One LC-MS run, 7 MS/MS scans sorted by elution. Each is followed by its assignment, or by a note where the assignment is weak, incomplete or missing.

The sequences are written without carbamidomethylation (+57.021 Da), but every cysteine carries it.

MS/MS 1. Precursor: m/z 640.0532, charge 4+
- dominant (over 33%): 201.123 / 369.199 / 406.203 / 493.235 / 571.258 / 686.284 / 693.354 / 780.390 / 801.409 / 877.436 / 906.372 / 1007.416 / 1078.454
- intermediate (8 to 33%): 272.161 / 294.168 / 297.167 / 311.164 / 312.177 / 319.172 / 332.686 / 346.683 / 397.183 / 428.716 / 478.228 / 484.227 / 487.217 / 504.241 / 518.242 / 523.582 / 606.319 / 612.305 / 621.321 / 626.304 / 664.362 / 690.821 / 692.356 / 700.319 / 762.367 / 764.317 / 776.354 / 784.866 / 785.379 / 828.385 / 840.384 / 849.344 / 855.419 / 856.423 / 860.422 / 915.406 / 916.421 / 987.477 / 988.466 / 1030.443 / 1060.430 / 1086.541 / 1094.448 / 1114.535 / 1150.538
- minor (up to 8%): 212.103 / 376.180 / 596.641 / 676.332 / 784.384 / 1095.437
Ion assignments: [(294.168, "b_2"), (311.164, "b_5 2+"), (319.172, "y_3"), (346.683, "b_6 2+"), (397.183, "int TSAH"), (406.203, "y_4"), (493.235, "y_5"), (606.319, "y_6"), (621.321, "b_5"), (626.304, "b_11 2+"), (664.362, "a_6"), (690.821, "b_12 2+"), (692.356, "b_6"), (693.354, "y_7"), (762.367, "y_8-H2O"), (776.354, "b_14 2+"), (780.390, "y_8"), (840.384, "b_15 2+"), (855.419, "b_7"), (856.423, "b_7 isotope"), (877.436, "y_9"), (987.477, "y_10-H2O"), (988.466, "y_10-NH3"), (1086.541, "a_10"), (1114.535, "b_10")]
Candidate: HRAQQAYTSAHEGNQPSSLSSGSR with an M+1 precursor
Reliability: very high
Backbone bonds with an ion: 15 of 23
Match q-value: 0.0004
Protein: Uncharacterized protein (LMXM_31_3340, E9B3B7)

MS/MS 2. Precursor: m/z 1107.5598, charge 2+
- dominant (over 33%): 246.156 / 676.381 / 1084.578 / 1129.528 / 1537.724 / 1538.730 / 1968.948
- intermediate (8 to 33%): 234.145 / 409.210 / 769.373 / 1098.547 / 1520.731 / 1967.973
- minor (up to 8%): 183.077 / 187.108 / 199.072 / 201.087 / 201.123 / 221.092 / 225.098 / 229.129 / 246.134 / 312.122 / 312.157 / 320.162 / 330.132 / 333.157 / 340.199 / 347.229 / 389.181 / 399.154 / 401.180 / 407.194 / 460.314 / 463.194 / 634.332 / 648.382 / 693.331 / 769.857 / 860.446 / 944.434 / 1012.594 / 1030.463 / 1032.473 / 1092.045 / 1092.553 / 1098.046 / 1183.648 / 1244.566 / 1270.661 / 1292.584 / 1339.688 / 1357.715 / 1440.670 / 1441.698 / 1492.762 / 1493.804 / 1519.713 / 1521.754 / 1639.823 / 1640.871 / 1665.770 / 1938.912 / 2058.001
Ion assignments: [(187.108, "int VS"), (201.123, "int SL"), (221.092, "b_2"), (229.129, "y_2-NH3"), (246.156, "y_2"), (312.157, "int PVD"), (320.162, "b_3"), (333.157, "int FQG"), (389.181, "b_4-H2O"), (401.180, "y_4-NH3"), (407.194, "b_4"), (409.210, "int PPVD"), (648.382, "a_6"), (676.381, "b_6"), (693.331, "y_6"), (769.373, "y_14 2+"), (1030.463, "y_9"), (1084.578, "b_10"), (1098.046, "parent-H2O 2+"), (1098.547, "parent-NH3 2+"), (1129.528, "y_10"), (1183.648, "b_11"), (1244.566, "y_11"), (1270.661, "b_12"), (1339.688, "b_13-H2O"), (1357.715, "b_13"), (1440.670, "y_13"), (1519.713, "y_14-H2O"), (1520.731, "y_14-NH3"), (1537.724, "y_14"), (1538.730, "y_14 isotope"), (1967.973, "b_18")]
Candidate: YGVSLRPPVDVSSYFQGDAR with an M+1 precursor
Reliability: very high
Backbone bonds with an ion: 12 of 19
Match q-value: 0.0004
Protein: EF-hand domain-containing protein (LMXM_08_1120, E9AMI2)

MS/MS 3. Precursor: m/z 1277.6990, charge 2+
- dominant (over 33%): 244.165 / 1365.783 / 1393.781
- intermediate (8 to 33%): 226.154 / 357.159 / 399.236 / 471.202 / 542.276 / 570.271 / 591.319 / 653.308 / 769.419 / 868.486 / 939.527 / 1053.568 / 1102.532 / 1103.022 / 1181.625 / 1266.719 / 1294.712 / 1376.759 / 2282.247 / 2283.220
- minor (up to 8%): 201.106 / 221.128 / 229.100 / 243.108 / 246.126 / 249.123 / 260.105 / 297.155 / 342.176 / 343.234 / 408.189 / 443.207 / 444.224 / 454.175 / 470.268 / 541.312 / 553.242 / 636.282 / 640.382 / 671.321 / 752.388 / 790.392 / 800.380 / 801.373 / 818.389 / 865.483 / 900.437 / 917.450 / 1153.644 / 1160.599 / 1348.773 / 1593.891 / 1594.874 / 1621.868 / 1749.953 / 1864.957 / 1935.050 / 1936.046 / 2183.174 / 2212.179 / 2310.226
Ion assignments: [(201.106, "int PM-CO"), (221.128, "int TF-CO"), (226.154, "y_2-H2O"), (229.100, "int PM"), (243.108, "int NQ"), (244.165, "y_2"), (249.123, "int TF"), (260.105, "int MQ"), (342.176, "int QNV"), (343.234, "y_3"), (357.159, "int PMQ"), (399.236, "b_3"), (470.268, "b_4"), (471.202, "int PMQN"), (541.312, "b_5"), (570.271, "int PMQNV"), (591.319, "b_11 2+"), (640.382, "b_6"), (671.321, "int PMQNVT"), (752.388, "b_7-NH3"), (769.419, "b_7"), (868.486, "b_8"), (939.527, "b_9"), (1053.568, "b_10"), (1160.599, "y_10"), (1181.625, "b_11"), (1266.719, "a_12"), (1294.712, "b_12"), (1365.783, "a_13"), (1376.759, "b_13-NH3"), (1393.781, "b_13"), (1621.868, "b_15"), (1749.953, "b_16"), (2282.247, "a_21"), (2310.226, "b_21")]
Candidate: RIEAAVEVANQIVPMQNVTFVPK with an M+1 precursor
Reliability: very high
Backbone bonds with an ion: 15 of 22
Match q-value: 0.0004
Protein: Prohibitin (LMXM_16_1610, E9AQX4)

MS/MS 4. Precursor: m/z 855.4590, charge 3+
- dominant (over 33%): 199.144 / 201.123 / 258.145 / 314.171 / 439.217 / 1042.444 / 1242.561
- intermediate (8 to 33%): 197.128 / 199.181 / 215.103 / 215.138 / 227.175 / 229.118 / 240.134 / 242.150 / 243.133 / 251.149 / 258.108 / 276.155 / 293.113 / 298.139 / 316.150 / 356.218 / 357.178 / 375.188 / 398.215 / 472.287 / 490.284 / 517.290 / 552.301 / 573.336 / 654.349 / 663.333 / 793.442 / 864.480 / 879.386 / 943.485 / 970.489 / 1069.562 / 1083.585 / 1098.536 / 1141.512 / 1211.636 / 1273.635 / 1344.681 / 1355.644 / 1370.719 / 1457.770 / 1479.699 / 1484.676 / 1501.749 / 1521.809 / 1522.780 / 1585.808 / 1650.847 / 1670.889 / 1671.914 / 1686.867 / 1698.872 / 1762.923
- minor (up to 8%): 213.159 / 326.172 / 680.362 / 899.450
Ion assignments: [(199.144, "b_2"), (258.145, "y_2-H2O"), (276.155, "y_2"), (298.139, "int DLS-H2O"), (314.171, "b_3"), (316.150, "int DLS"), (357.178, "int GVEA"), (375.188, "int SSTV"), (439.217, "y_3"), (552.301, "y_4"), (663.333, "y_5-NH3"), (680.362, "y_5"), (793.442, "y_6"), (864.480, "y_7"), (1762.923, "y_15")]
Candidate: VVDLSSTVLQSERGVEALQLYEK with an M+1 precursor
Reliability: high
Backbone bonds with an ion: 9 of 22
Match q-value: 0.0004
Protein: Dynein heavy chain (LMXM_13_1650, E9API9)

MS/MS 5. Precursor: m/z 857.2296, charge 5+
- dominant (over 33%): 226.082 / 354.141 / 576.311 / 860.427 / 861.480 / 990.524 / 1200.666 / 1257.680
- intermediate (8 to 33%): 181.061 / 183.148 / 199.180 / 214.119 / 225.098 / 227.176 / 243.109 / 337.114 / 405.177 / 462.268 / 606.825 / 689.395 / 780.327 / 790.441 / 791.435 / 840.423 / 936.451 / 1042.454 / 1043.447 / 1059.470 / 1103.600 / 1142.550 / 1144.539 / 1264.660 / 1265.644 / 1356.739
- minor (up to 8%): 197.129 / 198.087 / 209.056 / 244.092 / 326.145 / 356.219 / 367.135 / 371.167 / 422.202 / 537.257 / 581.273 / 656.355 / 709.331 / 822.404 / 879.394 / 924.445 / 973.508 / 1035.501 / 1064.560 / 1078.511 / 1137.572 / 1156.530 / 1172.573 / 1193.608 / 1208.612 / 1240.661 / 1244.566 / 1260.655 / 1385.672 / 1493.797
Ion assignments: [(199.180, "int IL-CO"), (225.098, "b_2-H2O"), (226.082, "b_2-NH3"), (227.176, "int IL"), (243.109, "b_2"), (244.092, "int DQ"), (354.141, "b_3-NH3"), (367.135, "int HND"), (371.167, "b_3"), (462.268, "y_4"), (537.257, "b_9-H2O 2+"), (576.311, "y_5"), (581.273, "b_5-H2O"), (689.395, "y_6"), (709.331, "b_6-H2O"), (790.441, "y_7"), (822.404, "b_7-H2O"), (840.423, "b_7"), (861.480, "y_8"), (924.445, "b_15-H2O 2+"), (936.451, "b_8-H2O"), (973.508, "y_9-NH3"), (990.524, "y_9"), (1103.600, "y_10"), (1172.573, "y_22 2+"), (1200.666, "y_11"), (1240.661, "y_12-NH3"), (1257.680, "y_12"), (1264.660, "y_24 2+"), (1356.739, "y_13"), (1493.797, "y_14")]
Candidate: QNQLDQLNHQYEQILAAHNDLQGDHVGPLEATINSLSR with an M+2 precursor
Reliability: moderate

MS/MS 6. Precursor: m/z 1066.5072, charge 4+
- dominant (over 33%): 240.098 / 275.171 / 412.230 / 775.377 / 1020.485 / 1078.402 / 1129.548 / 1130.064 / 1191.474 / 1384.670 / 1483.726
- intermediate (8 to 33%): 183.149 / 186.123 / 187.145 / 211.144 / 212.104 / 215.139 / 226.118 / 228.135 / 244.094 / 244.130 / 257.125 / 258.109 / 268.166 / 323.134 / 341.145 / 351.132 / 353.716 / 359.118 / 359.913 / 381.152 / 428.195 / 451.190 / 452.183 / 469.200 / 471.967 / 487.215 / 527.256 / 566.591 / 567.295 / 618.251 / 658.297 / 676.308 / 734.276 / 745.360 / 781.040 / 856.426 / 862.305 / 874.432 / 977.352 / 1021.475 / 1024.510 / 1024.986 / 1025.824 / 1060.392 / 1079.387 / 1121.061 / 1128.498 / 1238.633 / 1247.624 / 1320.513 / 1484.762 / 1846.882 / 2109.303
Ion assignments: [(183.149, "int PL-CO"), (187.145, "int TI-CO"), (211.144, "int PL"), (215.139, "int TI"), (228.135, "int LN"), (240.098, "int EQ-H2O"), (244.094, "b_3"), (244.130, "int DK"), (257.125, "int QQ"), (258.109, "int EQ"), (268.166, "int PLG"), (275.171, "y_3"), (359.118, "b_4"), (381.152, "int ADHG"), (412.230, "y_4"), (428.195, "int PLGC"), (469.200, "b_5-H2O"), (487.215, "b_5"), (527.256, "y_5"), (567.295, "y_10 2+"), (618.251, "b_6"), (676.308, "int PLGCTF"), (745.360, "y_7"), (856.426, "y_15-H2O 2+"), (977.352, "b_9"), (1020.485, "y_9"), (1024.510, "y_18 2+"), (1060.392, "b_10-H2O"), (1078.402, "b_10"), (1121.061, "y_20-NH3 2+"), (1129.548, "y_20 2+"), (1191.474, "b_11"), (1247.624, "y_11"), (1320.513, "b_12"), (1384.670, "y_12"), (1483.726, "y_13")]
Candidate: GADDKMDEDTIEQQTLNVPLGCTFVVHNLFQFADHGAK with an M+2 precursor
Reliability: high
Next best: GADDKMDEDTIEQQTLN[+0.9840]VPLGCTFVVHNLFQFADHGAK with an M+1 precursor (very low)
Backbone bonds with an ion: 19 of 37
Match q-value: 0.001
Protein: C2 domain-containing protein (LMXM_14_1440, E9APZ2)

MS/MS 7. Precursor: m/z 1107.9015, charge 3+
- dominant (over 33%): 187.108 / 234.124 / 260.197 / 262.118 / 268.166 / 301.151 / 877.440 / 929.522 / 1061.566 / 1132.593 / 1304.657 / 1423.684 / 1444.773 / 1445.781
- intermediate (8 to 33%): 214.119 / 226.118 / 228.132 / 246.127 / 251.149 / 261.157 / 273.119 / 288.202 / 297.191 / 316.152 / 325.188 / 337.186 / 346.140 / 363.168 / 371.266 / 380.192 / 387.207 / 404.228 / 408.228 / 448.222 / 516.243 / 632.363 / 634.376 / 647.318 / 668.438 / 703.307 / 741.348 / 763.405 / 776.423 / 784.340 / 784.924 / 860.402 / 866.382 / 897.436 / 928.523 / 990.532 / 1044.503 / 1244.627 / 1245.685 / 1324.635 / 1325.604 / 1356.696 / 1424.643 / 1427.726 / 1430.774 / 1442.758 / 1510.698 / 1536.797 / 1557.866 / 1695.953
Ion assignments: [(187.108, "b_2"), (260.197, "y_2"), (273.119, "int TGN"), (301.151, "b_3"), (316.152, "int SEV"), (363.168, "int NFT"), (380.192, "int LEH"), (448.222, "b_4"), (632.363, "y_6"), (703.307, "b_7-NH3"), (763.405, "y_7"), (860.402, "y_8-NH3"), (877.440, "y_8"), (990.532, "y_9"), (1061.566, "y_10"), (1132.593, "y_11"), (1244.627, "y_23 2+"), (1245.685, "y_12"), (1356.696, "y_13-NH3"), (1444.773, "y_14"), (1445.781, "y_14 isotope"), (1557.866, "y_15")]
Candidate: SVNFTGNLFSTESLEHIAQLAALNMGSEVLK with an M+1 precursor
Reliability: high
Backbone bonds with an ion: 14 of 30
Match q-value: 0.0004
Protein: Paraflagellar rod component (LMXM_36_4230, E9ATK7)

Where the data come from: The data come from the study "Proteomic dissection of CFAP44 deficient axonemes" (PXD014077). The sample was sourced from Leishmania mexicana MHOM/GT/2001/U1103. Conditions of this sample: strain: MHOM/GT/2001/U1103 Cas9 T7; material: flagellar skeletons (axonemes) of promastigotes; genotype: parental (Cas9 T7); extract: detergent- and salt-insoluble flagellar skeleton fraction. The proteins underwent trypsin digestion. Fragmentation by HCD; spectra measured on Q Exactive.